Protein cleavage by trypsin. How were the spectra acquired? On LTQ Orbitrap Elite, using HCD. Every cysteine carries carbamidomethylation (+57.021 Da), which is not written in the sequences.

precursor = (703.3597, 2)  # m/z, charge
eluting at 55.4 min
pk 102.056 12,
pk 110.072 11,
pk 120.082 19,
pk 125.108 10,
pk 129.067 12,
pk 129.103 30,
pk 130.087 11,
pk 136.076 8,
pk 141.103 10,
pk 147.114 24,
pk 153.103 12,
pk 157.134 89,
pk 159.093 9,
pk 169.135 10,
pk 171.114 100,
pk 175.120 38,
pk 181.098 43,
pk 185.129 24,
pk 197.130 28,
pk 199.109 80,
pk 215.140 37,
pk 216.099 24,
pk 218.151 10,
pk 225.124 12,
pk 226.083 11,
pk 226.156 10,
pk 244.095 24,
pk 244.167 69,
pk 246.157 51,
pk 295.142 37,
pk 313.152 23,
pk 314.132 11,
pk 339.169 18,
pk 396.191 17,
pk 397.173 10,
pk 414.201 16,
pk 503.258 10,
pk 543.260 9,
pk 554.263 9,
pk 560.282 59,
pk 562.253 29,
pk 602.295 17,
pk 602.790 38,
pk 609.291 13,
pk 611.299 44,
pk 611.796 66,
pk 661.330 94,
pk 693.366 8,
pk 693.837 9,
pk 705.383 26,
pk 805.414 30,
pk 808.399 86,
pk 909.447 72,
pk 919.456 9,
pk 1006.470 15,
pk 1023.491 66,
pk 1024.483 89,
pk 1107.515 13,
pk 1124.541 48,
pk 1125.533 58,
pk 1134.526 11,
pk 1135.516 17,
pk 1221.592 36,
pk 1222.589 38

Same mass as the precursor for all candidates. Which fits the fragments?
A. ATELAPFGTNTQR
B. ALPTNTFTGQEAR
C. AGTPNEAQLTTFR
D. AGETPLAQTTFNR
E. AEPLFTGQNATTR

Pick B, ALPTNTFTGQEAR. How many b and y ions does each candidate match? 1 for A, 12 for B, 2 for C, 2 for D and 1 for E.

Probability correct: 0.99
Fragment ions:
175.120  y1
246.157  y2
503.258  y4
560.282  y5
661.330  y6
808.399  y7
909.447  y8
1023.491  y9
1124.541  y10
1221.592  y11
611.299  y11++
185.129  b2
543.260  y5-NH3
396.191  y7-NH3++
1006.470  y9-NH3
1107.515  y10-NH3
554.263  y10-NH3++
602.295  y11-H2O++
602.790  y11-NH3++
157.134  a2
171.114  int PT-CO
181.098  int PT-H2O
199.109  int PT
216.099  int TN
295.142  int PTN-H2O
313.152  int PTN
414.201  int PTNT
102.056  imm. E
120.082  imm. F
611.796  y11++ iso1
1222.589  y11 iso1